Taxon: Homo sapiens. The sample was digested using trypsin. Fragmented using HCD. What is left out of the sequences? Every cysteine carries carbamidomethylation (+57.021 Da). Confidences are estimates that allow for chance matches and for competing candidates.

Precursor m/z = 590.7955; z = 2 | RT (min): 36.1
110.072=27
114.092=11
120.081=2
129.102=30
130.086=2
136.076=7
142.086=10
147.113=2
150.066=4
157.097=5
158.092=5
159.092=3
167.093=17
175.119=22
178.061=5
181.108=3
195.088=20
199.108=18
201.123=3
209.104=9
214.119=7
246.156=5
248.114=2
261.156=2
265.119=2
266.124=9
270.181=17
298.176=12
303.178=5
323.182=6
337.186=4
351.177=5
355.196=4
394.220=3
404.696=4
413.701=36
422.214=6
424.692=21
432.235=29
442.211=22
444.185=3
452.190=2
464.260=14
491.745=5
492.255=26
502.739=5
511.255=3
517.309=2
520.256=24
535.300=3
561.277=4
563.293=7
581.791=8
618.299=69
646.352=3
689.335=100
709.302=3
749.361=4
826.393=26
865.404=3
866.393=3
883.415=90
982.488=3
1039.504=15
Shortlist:
- [+42.0106]-VGVGHAGEWAR (0.99)
Chemical formula: C52H77N17O15
Calculated monoisotopic mass: 1179.5785 Da
Mass error: -1.7 ppm
Explained intensity: 90%
From protein: DNA-3-methyladenine glycosylase (MPG, P29372)
Position in protein: 262-272
Observed mass: 1179.576 Da
Order not fixed by the main ion series: none
Explained peaks:
110.072=27 immonium H
114.092=11 a1
120.081=2 n/a
129.102=30 GV-CO internal
130.086=2 n/a
136.076=7 n/a
142.086=10 b1
147.113=2 n/a
150.066=4 n/a
157.097=5 GV internal
158.092=5 y1-NH3
159.092=3 immonium W
167.093=17 GH-CO internal
175.119=22 y1
178.061=5 n/a
181.108=3 HA-CO internal
195.088=20 GH internal
199.108=18 b2
201.123=3 n/a
209.104=9 HA internal
214.119=7 GVG internal
246.156=5 y2
248.114=2 n/a
261.156=2 n/a
265.119=2 n/a
266.124=9 GHA internal
270.181=17 a3
298.176=12 b3
303.178=5 n/a
323.182=6 n/a
337.186=4 b4-H2O
351.177=5 GVGH internal
355.196=4 b4
394.220=3 n/a
404.696=4 y7-H2O^2+
413.701=36 y7^2+
422.214=6 n/a
424.692=21 n/a
432.235=29 y3
442.211=22 y8^2+
444.185=3 AGEW internal
452.190=2 n/a
464.260=14 a5
491.745=5 y9^2+
492.255=26 b5
502.739=5 n/a
511.255=3 y10-H2O^2+
517.309=2 n/a
520.256=24 y10^2+
535.300=3 a6
561.277=4 y4
563.293=7 b6
581.791=8 precursor-H2O^2+
618.299=69 y5
646.352=3 n/a
689.335=100 y6
709.302=3 n/a
749.361=4 b8
826.393=26 y7
865.404=3 y8-H2O
866.393=3 y8-NH3
883.415=90 y8
982.488=3 y9
1039.504=15 y10